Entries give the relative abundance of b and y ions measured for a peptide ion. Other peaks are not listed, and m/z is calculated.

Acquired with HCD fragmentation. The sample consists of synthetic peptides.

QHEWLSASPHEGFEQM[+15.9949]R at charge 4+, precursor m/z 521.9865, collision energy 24
peak_mz=175.119; intensity=1; id=y1
peak_mz=266.125; intensity=2; id=b2
peak_mz=290.131; intensity=1; id=y4++
peak_mz=291.127; intensity=3; id=b4++
peak_mz=322.154; intensity=2; id=y2
peak_mz=347.669; intensity=4; id=b5++
peak_mz=391.185; intensity=4; id=b6++
peak_mz=395.167; intensity=5; id=b3
peak_mz=411.849; intensity=1; id=y10+++
peak_mz=426.704; intensity=1; id=b7++
peak_mz=435.528; intensity=2; id=y11+++
peak_mz=450.213; intensity=6; id=y3
peak_mz=464.538; intensity=7; id=y12+++
peak_mz=470.220; intensity=1; id=b8++
peak_mz=502.233; intensity=2; id=y13+++
peak_mz=502.897; intensity=1; id=b13+++
peak_mz=525.227; intensity=14; id=y8++
peak_mz=573.753; intensity=27; id=y9++
peak_mz=579.255; intensity=3; id=y4
peak_mz=581.247; intensity=24; id=b4
peak_mz=617.269; intensity=23; id=y10++
peak_mz=652.788; intensity=33; id=y11++
peak_mz=680.307; intensity=1; id=b12++
peak_mz=694.331; intensity=12; id=b5
peak_mz=696.304; intensity=100; id=y12++
peak_mz=726.324; intensity=1; id=y5
peak_mz=752.846; intensity=4; id=y13++
peak_mz=753.842; intensity=2; id=b13++
peak_mz=781.363; intensity=2; id=b6
peak_mz=783.345; intensity=4; id=y6
peak_mz=852.400; intensity=1; id=b7
peak_mz=912.388; intensity=3; id=y7
peak_mz=1049.447; intensity=1; id=y8
peak_mz=1146.500; intensity=1; id=y9

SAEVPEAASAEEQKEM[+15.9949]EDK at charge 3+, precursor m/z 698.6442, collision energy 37
peak_mz=147.113; intensity=6; id=y1
peak_mz=159.076; intensity=100; id=b2
peak_mz=262.140; intensity=12; id=y2
peak_mz=288.119; intensity=96; id=b3
peak_mz=387.187; intensity=5; id=b4
peak_mz=391.182; intensity=4; id=y3
peak_mz=538.218; intensity=7; id=y4
peak_mz=591.253; intensity=2; id=y9++
peak_mz=626.772; intensity=2; id=y10++
peak_mz=667.260; intensity=7; id=y5
peak_mz=670.288; intensity=5; id=y11++
peak_mz=705.806; intensity=3; id=y12++
peak_mz=741.325; intensity=10; id=y13++
peak_mz=795.355; intensity=6; id=y6
peak_mz=805.846; intensity=4; id=y14++
peak_mz=842.389; intensity=4; id=b9
peak_mz=854.373; intensity=15; id=y15++
peak_mz=923.414; intensity=3; id=y7
peak_mz=1042.469; intensity=1; id=b11
peak_mz=1052.456; intensity=6; id=y8
peak_mz=1171.511; intensity=2; id=b12
peak_mz=1181.499; intensity=6; id=y9
peak_mz=1252.536; intensity=6; id=y10
peak_mz=1339.568; intensity=8; id=y11
peak_mz=1410.605; intensity=4; id=y12
peak_mz=1481.642; intensity=4; id=y13
peak_mz=1610.685; intensity=1; id=y14

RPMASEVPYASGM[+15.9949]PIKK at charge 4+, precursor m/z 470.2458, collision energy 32
peak_mz=147.113; intensity=7; id=y1
peak_mz=193.104; intensity=1; id=b3++
peak_mz=243.176; intensity=3; id=y4++
peak_mz=254.161; intensity=4; id=b2
peak_mz=272.139; intensity=1; id=b5++
peak_mz=275.208; intensity=8; id=y2
peak_mz=316.694; intensity=1; id=y5++
peak_mz=336.660; intensity=1; id=b6++
peak_mz=345.204; intensity=1; id=y6++
peak_mz=369.867; intensity=17; id=y10+++
peak_mz=385.202; intensity=4; id=b3
peak_mz=388.292; intensity=1; id=y3
peak_mz=388.720; intensity=4; id=y7++
peak_mz=402.890; intensity=1; id=y11+++
peak_mz=424.239; intensity=6; id=y8++
peak_mz=456.239; intensity=10; id=b4
peak_mz=485.345; intensity=19; id=y4
peak_mz=505.771; intensity=7; id=y9++
peak_mz=543.271; intensity=9; id=b5
peak_mz=554.297; intensity=34; id=y10++
peak_mz=603.831; intensity=1; id=y11++
peak_mz=632.380; intensity=1; id=y5
peak_mz=672.313; intensity=100; id=b6
peak_mz=689.401; intensity=5; id=y6
peak_mz=771.382; intensity=18; id=b7
peak_mz=776.433; intensity=12; id=y7
peak_mz=847.471; intensity=19; id=y8
peak_mz=1010.534; intensity=8; id=y9
peak_mz=1107.587; intensity=1; id=y10

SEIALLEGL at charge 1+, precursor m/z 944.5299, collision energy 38
peak_mz=132.102; intensity=6; id=y1
peak_mz=189.123; intensity=4; id=y2
peak_mz=217.082; intensity=74; id=b2
peak_mz=318.166; intensity=2; id=y3
peak_mz=330.166; intensity=100; id=b3
peak_mz=401.203; intensity=64; id=b4
peak_mz=431.250; intensity=1; id=y4
peak_mz=514.287; intensity=10; id=b5
peak_mz=627.371; intensity=1; id=b6

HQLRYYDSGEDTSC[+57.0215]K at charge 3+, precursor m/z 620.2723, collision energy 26
peak_mz=147.113; intensity=13; id=y1
peak_mz=266.125; intensity=20; id=b2
peak_mz=268.159; intensity=2; id=b4++
peak_mz=307.143; intensity=13; id=y2
peak_mz=394.175; intensity=6; id=y3
peak_mz=431.222; intensity=10; id=b6++
peak_mz=442.177; intensity=2; id=y8++
peak_mz=488.735; intensity=53; id=b7++
peak_mz=495.223; intensity=29; id=y4
peak_mz=532.251; intensity=13; id=b8++
peak_mz=560.762; intensity=6; id=b9++
peak_mz=610.250; intensity=14; id=y5
peak_mz=625.283; intensity=8; id=b10++
peak_mz=682.797; intensity=62; id=b11++
peak_mz=733.321; intensity=12; id=b12++
peak_mz=739.293; intensity=2; id=y6
peak_mz=740.804; intensity=5; id=y12++
peak_mz=776.837; intensity=9; id=b13++
peak_mz=796.314; intensity=9; id=y7
peak_mz=797.346; intensity=60; id=y13++
peak_mz=856.852; intensity=7; id=b14++
peak_mz=861.375; intensity=100; id=y14++
peak_mz=883.346; intensity=23; id=y8
peak_mz=976.464; intensity=5; id=b7
peak_mz=998.373; intensity=9; id=y9

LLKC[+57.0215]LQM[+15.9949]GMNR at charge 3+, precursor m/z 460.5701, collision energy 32
peak_mz=175.119; intensity=100; id=y1
peak_mz=227.175; intensity=10; id=b2
peak_mz=289.162; intensity=14; id=y2
peak_mz=420.202; intensity=6; id=y3
peak_mz=452.243; intensity=12; id=b7++
peak_mz=477.224; intensity=67; id=y4
peak_mz=577.267; intensity=42; id=y9++
peak_mz=624.259; intensity=25; id=y5
peak_mz=633.809; intensity=51; id=y10++
peak_mz=752.318; intensity=13; id=y6
peak_mz=865.402; intensity=14; id=y7
peak_mz=1025.432; intensity=23; id=y8

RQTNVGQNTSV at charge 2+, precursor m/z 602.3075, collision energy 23
peak_mz=118.086; intensity=2; id=y1
peak_mz=205.118; intensity=33; id=y2
peak_mz=285.167; intensity=4; id=b2
peak_mz=306.166; intensity=10; id=y3
peak_mz=328.677; intensity=1; id=b6++
peak_mz=386.215; intensity=5; id=b3
peak_mz=392.707; intensity=3; id=b7++
peak_mz=420.209; intensity=9; id=y4
peak_mz=449.728; intensity=13; id=b8++
peak_mz=500.252; intensity=100; id=b9++
peak_mz=500.258; intensity=100; id=b4
peak_mz=543.768; intensity=16; id=b10++
peak_mz=548.267; intensity=3; id=y5
peak_mz=599.326; intensity=47; id=b5
peak_mz=605.289; intensity=14; id=y6
peak_mz=656.347; intensity=10; id=b6
peak_mz=704.357; intensity=5; id=y7
peak_mz=784.406; intensity=35; id=b7
peak_mz=818.400; intensity=2; id=y8
peak_mz=898.449; intensity=25; id=b8
peak_mz=919.448; intensity=2; id=y9
peak_mz=999.497; intensity=32; id=b9
peak_mz=1086.529; intensity=3; id=b10